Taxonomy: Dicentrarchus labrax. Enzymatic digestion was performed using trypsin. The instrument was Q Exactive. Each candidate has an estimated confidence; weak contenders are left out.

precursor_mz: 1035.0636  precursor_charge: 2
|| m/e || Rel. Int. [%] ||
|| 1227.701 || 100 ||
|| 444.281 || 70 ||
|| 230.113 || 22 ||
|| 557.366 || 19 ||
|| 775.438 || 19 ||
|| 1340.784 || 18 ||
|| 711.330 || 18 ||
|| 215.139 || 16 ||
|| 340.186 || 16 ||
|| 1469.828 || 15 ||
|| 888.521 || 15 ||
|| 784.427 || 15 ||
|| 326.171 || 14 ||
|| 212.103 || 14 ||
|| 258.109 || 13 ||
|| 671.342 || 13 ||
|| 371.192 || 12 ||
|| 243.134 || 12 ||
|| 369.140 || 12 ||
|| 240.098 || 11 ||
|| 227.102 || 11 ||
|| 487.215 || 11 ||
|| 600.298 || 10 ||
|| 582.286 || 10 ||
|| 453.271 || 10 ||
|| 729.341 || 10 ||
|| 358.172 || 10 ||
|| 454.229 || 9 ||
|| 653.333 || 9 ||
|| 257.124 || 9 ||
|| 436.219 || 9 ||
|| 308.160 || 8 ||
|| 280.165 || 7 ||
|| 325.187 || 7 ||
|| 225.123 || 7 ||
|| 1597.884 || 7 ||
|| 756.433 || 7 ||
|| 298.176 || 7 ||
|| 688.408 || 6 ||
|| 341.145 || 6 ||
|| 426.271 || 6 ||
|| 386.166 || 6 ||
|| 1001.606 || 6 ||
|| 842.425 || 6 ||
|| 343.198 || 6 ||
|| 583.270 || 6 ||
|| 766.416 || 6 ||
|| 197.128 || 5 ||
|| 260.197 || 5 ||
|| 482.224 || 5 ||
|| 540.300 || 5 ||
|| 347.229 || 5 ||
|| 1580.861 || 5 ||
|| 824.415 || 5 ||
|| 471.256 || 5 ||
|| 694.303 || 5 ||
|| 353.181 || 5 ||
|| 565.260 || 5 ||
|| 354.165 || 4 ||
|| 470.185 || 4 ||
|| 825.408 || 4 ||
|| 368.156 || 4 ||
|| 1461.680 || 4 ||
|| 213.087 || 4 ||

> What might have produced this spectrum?
ELTQQELPEILSMLPSLK (high, 98%)

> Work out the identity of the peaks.
212.103 [internal TQ-H2O], 215.139 [a2], 225.123 [b2-H2O], 227.102 [internal PE], 230.113 [internal TQ], 240.098 [internal QE-H2O], 243.134 [b2], 257.124 [internal QQ], 258.109 [internal QE], 260.197 [y2], 280.165 [internal LPS-H2O], 298.176 [internal LPS], 325.187 [internal LTQ-H2O], 326.171 [b3-H2O], 340.186 [internal ELP], 343.198 [internal LTQ], 347.229 [y3], 353.181 [internal QEL-H2O], 358.172 [internal TQQ], 368.156 [internal QQE-H2O], 371.192 [internal QEL], 386.166 [internal QQE], 426.271 [y4-H2O], 444.281 [y4], 453.271 [internal LPEI], 454.229 [b4-H2O], 471.256 [internal LTQQ], 487.215 [internal TQQE], 540.300 [internal PEILS], 557.366 [y5], 582.286 [b5-H2O], 583.270 [b5-NH3], 600.298 [b5], 671.342 [internal PEILSM], 688.408 [y6], 711.330 [b6-H2O], 729.341 [b6], 775.438 [y7], 824.415 [b7-H2O], 842.425 [b7], 888.521 [y8], 1001.606 [y9], 1227.701 [y11], 1340.784 [y12], 1469.828 [y13], 1580.861 [y14-NH3], 1597.884 [y14]

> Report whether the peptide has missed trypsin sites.
Missed sites: 0.